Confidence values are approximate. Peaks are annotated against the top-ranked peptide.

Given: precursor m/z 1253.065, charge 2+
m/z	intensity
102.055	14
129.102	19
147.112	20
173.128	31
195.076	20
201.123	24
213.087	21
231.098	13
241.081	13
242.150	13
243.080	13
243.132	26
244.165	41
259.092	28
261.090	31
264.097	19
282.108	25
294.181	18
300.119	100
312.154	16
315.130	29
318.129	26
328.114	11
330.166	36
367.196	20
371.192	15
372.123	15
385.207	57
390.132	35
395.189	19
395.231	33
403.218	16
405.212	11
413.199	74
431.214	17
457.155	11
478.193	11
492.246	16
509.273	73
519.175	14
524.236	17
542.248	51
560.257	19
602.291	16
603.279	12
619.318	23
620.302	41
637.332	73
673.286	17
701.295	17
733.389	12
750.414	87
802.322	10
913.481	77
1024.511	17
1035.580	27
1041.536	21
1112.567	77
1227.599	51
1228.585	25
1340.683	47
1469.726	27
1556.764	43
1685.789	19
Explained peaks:
y1 147.112
y2 294.181
y3 395.231
y4 509.273
y5 637.332
y6 750.414
y7 913.481
y8 1041.536
y9 1112.567
y10 1227.599
y11 1340.683
y12 1469.726
y13 1556.764
y14 1685.789
b2 231.098
b3 318.129
b4 431.214
b5 560.257
y1-H2O 129.102
y4-NH3 492.246
y5-H2O 619.318
y5-NH3 620.302
y6-NH3 733.389
y8-NH3 1024.511
b2-H2O 213.087
b3-H2O 300.119
b4-H2O 413.199
b5-H2O 542.248
b6-H2O 673.286
b7-H2O 802.322
a1 102.055
a4 403.218
int SI-CO 173.128
int SI 201.123
int EE-H2O 241.081
int LQ 242.150
int EM-H2O 243.080
int IE 243.132
int EE 259.092
int EM 261.090
int SIE-H2O 312.154
int DAQ 315.130
int SIE 330.166
int EME-H2O 372.123
int EME 390.132
int QYL 405.212
int DAQY 478.193
int EMEE 519.175
ID: ETSIEMEESELDAQYLQNTFK
Probability: 0.99
Formula: C107H165N25O42S
Calculated monoisotopic mass: 2504.1265 Da
Matched intensity: 81%
Measured neutral mass: 2504.115 Da

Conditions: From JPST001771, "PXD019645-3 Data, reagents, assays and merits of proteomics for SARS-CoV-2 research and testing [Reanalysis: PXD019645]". Recorded for this sample: material: cells. Digestion protease: trypsin. Spectrometer: Orbitrap Fusion Lumos.